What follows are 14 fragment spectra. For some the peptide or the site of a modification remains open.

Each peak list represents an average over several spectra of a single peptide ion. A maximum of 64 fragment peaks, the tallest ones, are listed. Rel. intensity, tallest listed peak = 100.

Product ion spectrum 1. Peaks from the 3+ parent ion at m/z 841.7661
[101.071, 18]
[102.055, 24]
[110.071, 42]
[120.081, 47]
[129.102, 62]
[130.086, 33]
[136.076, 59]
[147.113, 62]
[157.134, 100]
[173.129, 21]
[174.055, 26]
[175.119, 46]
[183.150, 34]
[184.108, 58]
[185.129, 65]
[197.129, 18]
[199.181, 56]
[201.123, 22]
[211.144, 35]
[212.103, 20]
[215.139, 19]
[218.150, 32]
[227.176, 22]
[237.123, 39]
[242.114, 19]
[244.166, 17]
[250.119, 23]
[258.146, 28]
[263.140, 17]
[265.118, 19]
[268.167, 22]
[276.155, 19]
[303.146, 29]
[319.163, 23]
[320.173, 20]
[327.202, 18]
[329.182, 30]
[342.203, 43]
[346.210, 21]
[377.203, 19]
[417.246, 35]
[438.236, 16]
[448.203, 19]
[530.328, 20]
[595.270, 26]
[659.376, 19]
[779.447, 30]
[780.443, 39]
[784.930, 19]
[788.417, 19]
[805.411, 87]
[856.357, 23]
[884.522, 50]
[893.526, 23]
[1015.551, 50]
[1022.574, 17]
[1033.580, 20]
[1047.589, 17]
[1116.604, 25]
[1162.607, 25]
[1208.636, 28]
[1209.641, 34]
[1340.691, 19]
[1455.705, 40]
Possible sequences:
1. ALLTNVHGLNLENWQE(diox)ELAQAK: 90%
Intensity explained: 31%
Assigned peaks: 147.11: y1 +K, 218.15: y2 +A, 346.21: y3 +Q, 417.25: y4 +A, 530.33: y5 +L, 659.38: y6 +E, 185.13: b2 +AL, 1033.58: b10, 788.42: b14^2, 129.10: y1-18, 130.09: y1-17, 201.12: y2-17, 329.18: y3-17, 157.13: a2, 101.07: immonium Q, 102.06: immonium E, 110.07: immonium H

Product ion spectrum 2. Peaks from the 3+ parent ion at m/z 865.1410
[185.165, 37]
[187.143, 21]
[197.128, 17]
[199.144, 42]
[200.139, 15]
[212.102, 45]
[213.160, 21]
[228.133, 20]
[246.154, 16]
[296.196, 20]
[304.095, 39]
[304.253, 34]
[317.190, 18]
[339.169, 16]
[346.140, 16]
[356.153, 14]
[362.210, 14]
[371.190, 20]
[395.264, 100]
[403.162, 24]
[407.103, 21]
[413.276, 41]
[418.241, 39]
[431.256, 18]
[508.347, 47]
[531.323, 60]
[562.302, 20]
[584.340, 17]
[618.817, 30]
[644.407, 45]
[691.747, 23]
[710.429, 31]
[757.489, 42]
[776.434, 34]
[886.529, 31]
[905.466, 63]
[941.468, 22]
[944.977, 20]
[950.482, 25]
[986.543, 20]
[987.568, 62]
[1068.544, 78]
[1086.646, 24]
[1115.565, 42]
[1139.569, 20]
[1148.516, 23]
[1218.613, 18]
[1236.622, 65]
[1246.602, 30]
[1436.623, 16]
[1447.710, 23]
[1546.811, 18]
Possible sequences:
1. VVLTIPAPADANSEEVTEILLTAAR: 50%
2. VVLTIPAPANAN(deam)SEEVTEILLTAAR: 25%
3. VVLTIPAPAN(deam)ANSEEVTEILLTAAR: 15%
Assigned peaks for the leading candidate: 246.15: y2 +AR, 317.19: y3 +A, 418.24: y4 +T, 531.32: y5 +L, 644.41: y6 +L, 757.49: y7 +I, 886.53: y8 +E, 987.57: y9 +T, 1086.65: y10 +V, 950.48: y18^2, 199.14: b2 +VV, 413.28: b4 +LT, 941.47: y18-18^2, 395.26: b4-18, 508.35: b5-18

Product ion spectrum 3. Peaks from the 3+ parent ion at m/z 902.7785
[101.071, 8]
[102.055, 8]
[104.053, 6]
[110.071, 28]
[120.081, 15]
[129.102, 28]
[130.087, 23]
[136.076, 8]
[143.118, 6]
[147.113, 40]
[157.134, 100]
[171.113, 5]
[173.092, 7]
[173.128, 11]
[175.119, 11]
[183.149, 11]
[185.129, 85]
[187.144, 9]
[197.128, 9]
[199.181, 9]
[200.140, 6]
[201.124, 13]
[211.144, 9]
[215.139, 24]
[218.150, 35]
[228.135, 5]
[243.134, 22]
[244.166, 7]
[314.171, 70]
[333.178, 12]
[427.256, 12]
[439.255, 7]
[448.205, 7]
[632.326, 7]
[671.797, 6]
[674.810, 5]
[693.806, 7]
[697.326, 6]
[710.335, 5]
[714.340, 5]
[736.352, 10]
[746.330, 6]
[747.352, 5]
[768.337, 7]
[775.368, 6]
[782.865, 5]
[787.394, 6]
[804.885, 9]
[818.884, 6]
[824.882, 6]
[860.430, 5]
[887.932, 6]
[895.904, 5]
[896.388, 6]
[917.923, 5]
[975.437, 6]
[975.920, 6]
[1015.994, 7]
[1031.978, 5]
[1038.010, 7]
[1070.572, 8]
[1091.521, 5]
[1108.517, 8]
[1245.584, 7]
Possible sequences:
1. AIELLGTMQGGYNIHPLIDALDDAK plus a potassium ion in place of a proton (+37.956 Da), site not determined: 90%
Assigned peaks: 147.11: y1 +K, 218.15: y2 +A, 333.18: y3 +D, 448.21: y4 +D, 632.33: y6 +AL, 747.35: y7 +D, 860.43: y8 +I, 1070.57: y10 +PL, 185.13: b2 +AI, 818.88: b15^2, 1038.01: b19^2, 129.10: y1-18, 130.09: y1-17, 200.14: y2-18, 201.12: y2-17, 157.13: a2, 143.12: int. LG-28, 171.11: int. LG, 183.15: int. PL-28, 211.14: int. PL, 228.14: int. NI, 439.26: int. PLID, 101.07: immonium Q, 104.05: immonium M, 110.07: immonium H, 136.08: immonium Y

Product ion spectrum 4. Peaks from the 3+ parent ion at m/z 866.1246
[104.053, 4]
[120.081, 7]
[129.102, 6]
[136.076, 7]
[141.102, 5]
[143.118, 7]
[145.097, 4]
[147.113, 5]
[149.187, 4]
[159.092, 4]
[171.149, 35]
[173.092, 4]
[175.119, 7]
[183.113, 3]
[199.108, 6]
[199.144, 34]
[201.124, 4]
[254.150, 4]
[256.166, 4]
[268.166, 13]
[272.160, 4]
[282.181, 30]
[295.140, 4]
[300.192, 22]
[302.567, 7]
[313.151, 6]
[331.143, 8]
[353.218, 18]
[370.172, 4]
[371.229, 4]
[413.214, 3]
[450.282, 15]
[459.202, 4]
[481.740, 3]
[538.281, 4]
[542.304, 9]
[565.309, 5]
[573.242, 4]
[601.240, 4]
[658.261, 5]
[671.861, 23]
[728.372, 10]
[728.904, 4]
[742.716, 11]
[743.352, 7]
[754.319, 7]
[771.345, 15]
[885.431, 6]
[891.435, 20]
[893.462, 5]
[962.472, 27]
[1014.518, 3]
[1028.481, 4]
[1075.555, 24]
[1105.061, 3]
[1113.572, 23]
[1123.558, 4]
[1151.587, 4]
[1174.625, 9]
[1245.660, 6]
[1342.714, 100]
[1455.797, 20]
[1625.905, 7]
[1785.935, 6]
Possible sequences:
1. VVTAPTNGAC(cam)GIIPAVLAYYDKFR: 99%
Intensity explained: 81%
Assigned peaks: 175.12: y1 +R, 450.28: y3 +KF, 565.31: y4 +D, 728.37: y5 +Y, 891.44: y6 +Y, 962.47: y7 +A, 481.74: y7^2, 1075.56: y8 +L, 538.28: y8^2, 1174.63: y9 +V, 1245.66: y10 +A, 1342.71: y11 +P, 671.86: y11^2, 1455.80: y12 +I, 1625.91: y14 +GI, 1785.94: y15 +C(cam), 1014.52: y18^2 +NGA, 1113.57: y20^2 +PT, 199.14: b2 +VV, 300.19: b3 +T, 371.23: b4 +A, 1028.48: b11, 1105.06: y20-17^2, 282.18: b3-18, 353.22: b4-18, 1123.56: b12-18, 171.15: a2, 145.10: int. TA-28, 173.09: int. TA, 183.11: int. VT-18, 199.11: int. PT, 201.12: int. VT, 254.15: int. VTA-18, 268.17: int. PAV, 272.16: int. VTA, 295.14: int. PTN-18, 313.15: int. PTN, 331.14: int. C(cam)GI, 370.17: int. PTNG, 601.24: int. PTNGAC(cam), 120.08: immonium F, 136.08: immonium Y

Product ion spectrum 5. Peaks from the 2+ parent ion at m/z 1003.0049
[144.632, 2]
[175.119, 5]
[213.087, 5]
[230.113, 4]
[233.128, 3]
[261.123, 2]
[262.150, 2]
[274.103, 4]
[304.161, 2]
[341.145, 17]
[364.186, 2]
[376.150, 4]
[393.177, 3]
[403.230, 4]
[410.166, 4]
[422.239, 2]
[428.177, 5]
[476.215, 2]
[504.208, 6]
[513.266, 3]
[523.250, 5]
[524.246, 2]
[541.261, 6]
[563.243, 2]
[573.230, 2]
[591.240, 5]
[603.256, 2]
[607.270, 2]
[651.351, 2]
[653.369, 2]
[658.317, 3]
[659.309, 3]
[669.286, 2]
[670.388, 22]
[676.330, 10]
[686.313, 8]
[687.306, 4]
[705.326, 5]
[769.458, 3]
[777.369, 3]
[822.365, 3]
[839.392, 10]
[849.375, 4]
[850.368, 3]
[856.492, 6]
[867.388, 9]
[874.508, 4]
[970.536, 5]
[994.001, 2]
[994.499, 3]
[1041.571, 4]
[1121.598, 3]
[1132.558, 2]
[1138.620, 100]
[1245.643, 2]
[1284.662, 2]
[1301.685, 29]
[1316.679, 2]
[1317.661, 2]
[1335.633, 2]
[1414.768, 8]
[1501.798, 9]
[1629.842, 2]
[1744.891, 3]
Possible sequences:
1. YPDQSLYPANSVPAVVER: 99%
Intensity explained: 80%
Assigned peaks: 175.12: y1 +R, 304.16: y2 +E, 403.23: y3 +V, 670.39: y6 +PAV, 769.46: y7 +V, 856.49: y8 +S, 970.54: y9 +N, 1041.57: y10 +A, 1138.62: y11 +P, 1301.69: y12 +Y, 651.35: y12^2, 1414.77: y13 +L, 1501.80: y14 +S, 1744.89: y16 +DQ, 261.12: b2 +YP, 376.15: b3 +D, 504.21: b4 +Q, 591.24: b5 +S, 867.39: b7 +LY, 1335.63: b12, 1121.60: y11-17, 1284.66: y12-17, 573.23: b5-18, 686.31: b6-18, 849.38: b7-18, 850.37: b7-17, 233.13: a2, 476.22: a4, 563.24: a5, 839.39: a7, 994.00: p-18^2, 994.50: p-17^2, 213.09: int. PD, 341.15: int. PDQ, 364.19: int. SLY, 428.18: int. PDQS, 541.26: int. PDQSL, 687.31: b6-18 isotope

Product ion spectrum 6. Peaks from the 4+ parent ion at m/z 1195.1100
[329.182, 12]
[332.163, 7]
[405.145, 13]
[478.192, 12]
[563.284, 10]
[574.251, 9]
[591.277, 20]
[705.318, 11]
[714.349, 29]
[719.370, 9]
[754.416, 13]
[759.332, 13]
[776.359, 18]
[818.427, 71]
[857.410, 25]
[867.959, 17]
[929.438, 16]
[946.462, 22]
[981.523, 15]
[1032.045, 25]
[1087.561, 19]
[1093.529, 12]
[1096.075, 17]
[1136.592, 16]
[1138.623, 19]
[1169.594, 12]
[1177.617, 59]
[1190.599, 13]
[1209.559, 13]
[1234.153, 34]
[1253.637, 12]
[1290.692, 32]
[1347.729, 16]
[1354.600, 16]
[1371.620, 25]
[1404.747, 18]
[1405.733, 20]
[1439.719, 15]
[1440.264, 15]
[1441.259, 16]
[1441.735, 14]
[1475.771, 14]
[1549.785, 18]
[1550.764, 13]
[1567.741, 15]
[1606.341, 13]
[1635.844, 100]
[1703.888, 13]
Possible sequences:
1. YAENINAGLFDYPVLM(ox)AADILLYQTNLVPVGEDQKQHLELSR: 98%
Intensity explained: 77%
Assigned peaks: 754.42: y6, 1138.62: y9 +QKQ, 1439.72: y12 +GED, 1635.84: y14 +PV, 818.43: y14^2, 867.96: y15^2 +V, 981.52: y17^2 +NL, 1032.05: y18^2 +T, 1096.08: y19^2 +Q, 1177.62: y20^2 +Y, 1234.15: y21^2 +L, 1290.69: y22^2 +L, 1404.75: y24^2 +DI, 1440.26: y25^2 +A, 1475.77: y26^2 +A, 1703.89: y30^2, 1136.59: y40^4, 478.19: b4, 591.28: b5 +I, 705.32: b6 +N, 776.36: b7 +A, 946.46: b9 +GL, 1093.53: b10 +F, 1371.62: b12 +DY, 1567.74: b14 +PV, 1087.56: y19-17^2, 574.25: b5-17, 759.33: b7-17, 929.44: b9-17, 1354.60: b12-17, 563.28: a5, 329.18: int. TNL, 332.16: int. LM(ox)A, 405.15: int. M(ox)AAD

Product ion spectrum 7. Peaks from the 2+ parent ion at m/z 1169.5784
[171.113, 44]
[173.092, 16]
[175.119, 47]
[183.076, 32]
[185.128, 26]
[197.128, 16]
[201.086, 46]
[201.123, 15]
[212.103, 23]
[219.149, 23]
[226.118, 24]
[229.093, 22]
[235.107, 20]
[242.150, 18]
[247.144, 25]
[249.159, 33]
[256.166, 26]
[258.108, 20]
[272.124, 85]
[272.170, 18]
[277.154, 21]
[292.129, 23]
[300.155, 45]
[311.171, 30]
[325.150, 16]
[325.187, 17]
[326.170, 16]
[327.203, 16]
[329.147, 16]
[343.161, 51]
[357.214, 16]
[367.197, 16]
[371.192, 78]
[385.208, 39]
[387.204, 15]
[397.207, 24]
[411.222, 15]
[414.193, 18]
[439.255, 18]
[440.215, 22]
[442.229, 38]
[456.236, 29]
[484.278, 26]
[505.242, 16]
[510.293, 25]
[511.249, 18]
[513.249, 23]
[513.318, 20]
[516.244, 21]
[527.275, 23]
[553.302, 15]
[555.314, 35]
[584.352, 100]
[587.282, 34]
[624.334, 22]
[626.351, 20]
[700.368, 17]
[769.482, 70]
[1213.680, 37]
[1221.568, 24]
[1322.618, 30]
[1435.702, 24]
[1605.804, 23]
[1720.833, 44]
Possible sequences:
1. YLNNIN(deam)GLLTSFC(cam)GADAPQLR: 99%
Intensity explained: 25%
Assigned peaks: 175.12: y1 +R, 513.32: y4 +PQL, 584.35: y5 +A, 1221.57: y11, 1322.62: y12 +T, 1435.70: y13 +L, 1605.80: y15 +GL, 1720.83: y16 +N(deam), 277.15: b2 +YL, 505.24: b4 +NN, 249.16: a2, 258.11: int. ADA, 343.16: int. NIN(deam)

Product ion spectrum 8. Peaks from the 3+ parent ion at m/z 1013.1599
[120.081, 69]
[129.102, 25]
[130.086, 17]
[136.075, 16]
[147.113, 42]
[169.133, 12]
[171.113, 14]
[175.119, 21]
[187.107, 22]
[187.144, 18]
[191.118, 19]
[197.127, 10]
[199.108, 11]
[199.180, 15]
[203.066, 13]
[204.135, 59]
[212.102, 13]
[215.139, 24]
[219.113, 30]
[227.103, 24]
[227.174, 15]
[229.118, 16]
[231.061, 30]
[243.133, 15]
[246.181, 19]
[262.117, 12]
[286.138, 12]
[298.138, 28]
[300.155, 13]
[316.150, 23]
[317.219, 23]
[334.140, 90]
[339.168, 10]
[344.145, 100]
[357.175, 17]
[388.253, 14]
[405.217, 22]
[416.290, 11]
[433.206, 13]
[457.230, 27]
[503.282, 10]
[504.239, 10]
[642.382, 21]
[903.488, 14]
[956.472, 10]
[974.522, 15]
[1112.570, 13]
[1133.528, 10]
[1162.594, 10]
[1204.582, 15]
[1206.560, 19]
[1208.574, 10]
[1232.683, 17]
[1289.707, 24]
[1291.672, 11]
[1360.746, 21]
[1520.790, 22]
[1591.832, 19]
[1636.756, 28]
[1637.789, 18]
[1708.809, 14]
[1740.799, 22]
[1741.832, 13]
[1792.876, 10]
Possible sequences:
1. DDLLLEEGAVELPEGEFNAAFNPEAVVK, carrying a sodium ion in place of a proton (+21.982 Da) at an undetermined site: 90%
Assigned peaks: 147.11: y1 +K, 246.18: y2 +V, 416.29: y4 +AV, 642.38: y6 +PE, 903.49: y8 +FN, 974.52: y9 +A, 231.06: b2 +DD, 344.15: b3 +L, 457.23: b4 +L, 1206.56: b11, 129.10: y1-18, 130.09: y1-17, 203.07: a2, 316.15: a3, 298.14: int. PEA, 300.16: int. EAV, 334.14: int. GEF, 357.18: int. EGAV, 120.08: immonium F

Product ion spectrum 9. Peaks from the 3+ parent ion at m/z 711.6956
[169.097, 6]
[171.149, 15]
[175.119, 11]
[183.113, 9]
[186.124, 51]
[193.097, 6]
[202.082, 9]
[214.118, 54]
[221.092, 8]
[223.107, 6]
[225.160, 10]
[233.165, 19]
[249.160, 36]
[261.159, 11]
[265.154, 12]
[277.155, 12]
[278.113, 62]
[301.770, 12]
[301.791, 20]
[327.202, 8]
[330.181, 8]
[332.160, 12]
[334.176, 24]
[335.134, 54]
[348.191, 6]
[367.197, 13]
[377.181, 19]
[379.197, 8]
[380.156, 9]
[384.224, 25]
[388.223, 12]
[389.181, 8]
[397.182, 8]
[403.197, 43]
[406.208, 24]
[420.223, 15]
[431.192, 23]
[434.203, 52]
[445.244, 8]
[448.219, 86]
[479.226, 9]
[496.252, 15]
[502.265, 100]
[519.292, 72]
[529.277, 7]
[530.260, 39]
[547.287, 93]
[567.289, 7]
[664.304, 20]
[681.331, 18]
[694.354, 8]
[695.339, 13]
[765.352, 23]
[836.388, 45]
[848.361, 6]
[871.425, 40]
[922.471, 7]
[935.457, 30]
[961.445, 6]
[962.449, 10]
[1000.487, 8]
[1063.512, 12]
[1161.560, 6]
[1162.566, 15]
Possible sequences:
1. YIPNGGAVANLQVATSESWR: 90%
Intensity explained: 15%
Assigned peaks: 175.12: y1 +R, 664.30: y5, 765.35: y6 +T, 836.39: y7 +A, 935.46: y8 +V, 1063.51: y9 +Q, 277.16: b2 +YI, 249.16: a2, 397.18: int. PNGGA, 496.25: int. PNGGAV

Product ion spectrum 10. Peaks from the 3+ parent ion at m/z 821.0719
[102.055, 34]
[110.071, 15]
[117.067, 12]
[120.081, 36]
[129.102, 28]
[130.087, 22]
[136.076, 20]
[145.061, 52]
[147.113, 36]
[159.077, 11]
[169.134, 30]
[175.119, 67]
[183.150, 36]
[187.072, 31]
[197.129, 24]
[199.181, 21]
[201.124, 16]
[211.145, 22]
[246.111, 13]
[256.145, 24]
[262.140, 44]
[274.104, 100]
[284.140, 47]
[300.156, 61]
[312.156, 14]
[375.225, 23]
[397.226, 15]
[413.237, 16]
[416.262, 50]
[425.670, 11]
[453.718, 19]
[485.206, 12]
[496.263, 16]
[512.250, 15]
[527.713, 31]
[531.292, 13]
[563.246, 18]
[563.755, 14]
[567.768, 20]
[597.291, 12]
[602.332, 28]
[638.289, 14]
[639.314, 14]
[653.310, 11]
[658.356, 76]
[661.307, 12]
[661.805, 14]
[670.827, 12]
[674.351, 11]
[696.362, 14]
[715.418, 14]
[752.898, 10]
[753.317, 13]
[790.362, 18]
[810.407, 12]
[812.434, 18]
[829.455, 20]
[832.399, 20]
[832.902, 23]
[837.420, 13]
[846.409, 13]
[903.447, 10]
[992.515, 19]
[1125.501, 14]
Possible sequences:
1. ADILLLDNIDSFTYNLADQLR plus a potassium ion in place of a proton (+37.956 Da), site not determined: 99%
Assigned peaks: 175.12: y1 +R, 416.26: y3 +QL, 531.29: y4 +D, 602.33: y5 +A, 715.42: y6 +L, 829.46: y7 +N, 992.52: y8 +Y, 187.07: b2 +AD, 300.16: b3 +I, 413.24: b4 +L, 812.43: y7-17, 159.08: a2, 120.08: immonium F, 136.08: immonium Y

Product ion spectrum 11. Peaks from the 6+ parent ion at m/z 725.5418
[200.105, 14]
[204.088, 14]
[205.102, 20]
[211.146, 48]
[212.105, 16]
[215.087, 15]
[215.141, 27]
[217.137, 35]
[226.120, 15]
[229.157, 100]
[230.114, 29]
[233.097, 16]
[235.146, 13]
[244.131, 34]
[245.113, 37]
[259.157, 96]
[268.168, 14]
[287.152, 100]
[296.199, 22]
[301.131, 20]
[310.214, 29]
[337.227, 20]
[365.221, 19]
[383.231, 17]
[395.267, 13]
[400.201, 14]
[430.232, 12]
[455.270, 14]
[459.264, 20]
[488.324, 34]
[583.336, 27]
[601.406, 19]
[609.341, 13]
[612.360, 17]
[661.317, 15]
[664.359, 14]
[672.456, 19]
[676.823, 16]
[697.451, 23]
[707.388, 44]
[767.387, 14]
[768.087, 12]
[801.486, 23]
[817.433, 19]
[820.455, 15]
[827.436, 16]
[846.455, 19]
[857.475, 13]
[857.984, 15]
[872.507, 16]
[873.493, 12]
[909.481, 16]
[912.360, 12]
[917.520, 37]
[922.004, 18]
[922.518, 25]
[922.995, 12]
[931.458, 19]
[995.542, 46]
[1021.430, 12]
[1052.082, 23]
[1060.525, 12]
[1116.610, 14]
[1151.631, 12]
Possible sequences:
1. YHVNFMGGDLGKELTQAWAVAMALGVEDKVTVPLFEGVQK: 60%
2. another sequence or form: 40%
Assigned peaks: 707.39: y6, 820.46: y7 +L, 917.52: y8 +P, 459.26: y8^2, 301.13: b2 +YH, 400.20: b3 +V, 661.32: b5 +NF, 1021.43: b9, 931.46: b17^2

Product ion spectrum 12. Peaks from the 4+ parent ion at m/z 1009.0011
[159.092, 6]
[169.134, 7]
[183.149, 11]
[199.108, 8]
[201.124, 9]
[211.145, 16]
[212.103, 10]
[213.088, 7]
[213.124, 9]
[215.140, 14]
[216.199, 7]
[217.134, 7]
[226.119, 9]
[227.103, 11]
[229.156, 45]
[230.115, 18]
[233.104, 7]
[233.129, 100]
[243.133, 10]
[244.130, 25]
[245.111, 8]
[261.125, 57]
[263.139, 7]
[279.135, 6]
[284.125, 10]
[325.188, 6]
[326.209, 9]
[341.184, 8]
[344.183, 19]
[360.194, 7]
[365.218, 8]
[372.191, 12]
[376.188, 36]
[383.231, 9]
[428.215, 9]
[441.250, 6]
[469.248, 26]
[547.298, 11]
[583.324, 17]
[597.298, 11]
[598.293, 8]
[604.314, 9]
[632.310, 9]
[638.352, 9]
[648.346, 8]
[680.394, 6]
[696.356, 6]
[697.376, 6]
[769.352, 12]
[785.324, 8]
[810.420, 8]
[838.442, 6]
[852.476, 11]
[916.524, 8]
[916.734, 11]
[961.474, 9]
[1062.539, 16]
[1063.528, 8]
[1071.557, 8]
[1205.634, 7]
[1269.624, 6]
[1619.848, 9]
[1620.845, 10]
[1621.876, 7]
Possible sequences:
1. VWSGN(deam)ERDQELLTEDALDDLIPSFLLTGQQTPAFGR: 55%
2. another sequence or form: 45%
Assigned peaks: 547.30: y5, 648.35: y6 +T, 961.47: y9 +GQQ, 1062.54: y10 +T, 1619.85: y15, 810.42: y15^2, 159.09: immonium W, 1063.53: y10 isotope, 1620.85: y15 isotope

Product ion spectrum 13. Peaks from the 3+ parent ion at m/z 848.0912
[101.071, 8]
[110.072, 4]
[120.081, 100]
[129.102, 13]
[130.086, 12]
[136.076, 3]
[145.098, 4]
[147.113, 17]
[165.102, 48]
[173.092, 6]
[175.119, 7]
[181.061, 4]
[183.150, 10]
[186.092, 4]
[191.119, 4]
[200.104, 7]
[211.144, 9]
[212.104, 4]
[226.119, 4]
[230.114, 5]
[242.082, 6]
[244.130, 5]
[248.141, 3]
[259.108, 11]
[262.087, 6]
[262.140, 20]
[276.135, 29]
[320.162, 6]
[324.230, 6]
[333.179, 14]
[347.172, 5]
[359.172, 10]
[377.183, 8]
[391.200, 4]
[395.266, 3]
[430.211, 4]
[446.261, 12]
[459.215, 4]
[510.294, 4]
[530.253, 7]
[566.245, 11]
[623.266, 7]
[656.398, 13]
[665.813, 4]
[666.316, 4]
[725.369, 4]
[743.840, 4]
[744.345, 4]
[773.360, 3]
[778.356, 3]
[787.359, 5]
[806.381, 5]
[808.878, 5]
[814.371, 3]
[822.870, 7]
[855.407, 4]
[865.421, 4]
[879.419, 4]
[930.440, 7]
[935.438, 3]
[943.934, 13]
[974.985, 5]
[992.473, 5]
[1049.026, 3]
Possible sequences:
1. FQTAFAQLADNLQSALEPILADK + a potassium ion in place of a proton (+37.956 Da) (site open): 90%
Assigned peaks: 147.11: y1 +K, 262.14: y2 +D, 333.18: y3 +A, 446.26: y4 +L, 656.40: y6 +PI, 276.14: b2 +FQ, 377.18: b3 +T, 129.10: y1-18, 130.09: y1-17, 244.13: y2-18, 259.11: b2-17, 359.17: b3-18, 430.21: b4-18, 248.14: a2, 145.10: int. TA-28, 173.09: int. TA, 183.15: int. PI-28, 200.10: int. AQ, 211.14: int. PI, 212.10: int. QT-18, 230.11: int. QT, 320.16: int. TAF, 324.23: int. PIL, 347.17: int. FAQ, 391.20: int. TAFA, 395.27: int. PILA, 510.29: int. PILAD, 101.07: immonium Q, 120.08: immonium F

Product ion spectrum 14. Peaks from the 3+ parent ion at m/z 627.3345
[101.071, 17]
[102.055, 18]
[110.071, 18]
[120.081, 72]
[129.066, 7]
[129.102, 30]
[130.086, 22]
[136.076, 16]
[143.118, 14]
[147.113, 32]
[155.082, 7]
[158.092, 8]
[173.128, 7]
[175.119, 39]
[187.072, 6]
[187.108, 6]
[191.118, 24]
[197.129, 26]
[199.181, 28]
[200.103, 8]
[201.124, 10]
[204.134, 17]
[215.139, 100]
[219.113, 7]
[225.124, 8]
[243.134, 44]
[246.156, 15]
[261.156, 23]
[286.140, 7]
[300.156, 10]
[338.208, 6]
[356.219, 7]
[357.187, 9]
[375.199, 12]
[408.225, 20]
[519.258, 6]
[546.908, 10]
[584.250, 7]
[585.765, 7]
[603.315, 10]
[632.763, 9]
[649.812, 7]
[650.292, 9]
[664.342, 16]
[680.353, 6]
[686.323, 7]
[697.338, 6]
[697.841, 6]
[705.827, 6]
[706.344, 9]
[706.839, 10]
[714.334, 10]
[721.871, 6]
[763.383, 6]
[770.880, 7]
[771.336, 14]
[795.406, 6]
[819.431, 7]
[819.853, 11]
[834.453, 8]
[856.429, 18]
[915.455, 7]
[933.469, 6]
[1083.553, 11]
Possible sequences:
1. ELLIEAQNLGLGAQFGGK plus a sodium ion in place of a proton (+21.982 Da), site not determined: 99%
Assigned peaks: 147.11: y1 +K, 204.13: y2 +G, 261.16: y3 +G, 408.23: y4 +F, 664.34: y7 +GAQ, 834.45: y9 +GL, 706.34: y14^2, 243.13: b2 +EL, 356.22: b3 +L, 819.43: b7, 933.47: b8 +N, 129.10: y1-18, 130.09: y1-17, 187.11: y2-17, 519.26: y5-17, 697.34: y14-18^2, 697.84: y14-17^2, 225.12: b2-18, 338.21: b3-18, 915.46: b8-18, 102.06: a1, 215.14: a2, 129.07: int. GA, 200.10: int. AQ, 101.07: immonium Q, 120.08: immonium F, 706.84: y14^2 isotope

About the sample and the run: Species of origin: Escherichia coli. Fragment ions were generated by HCD.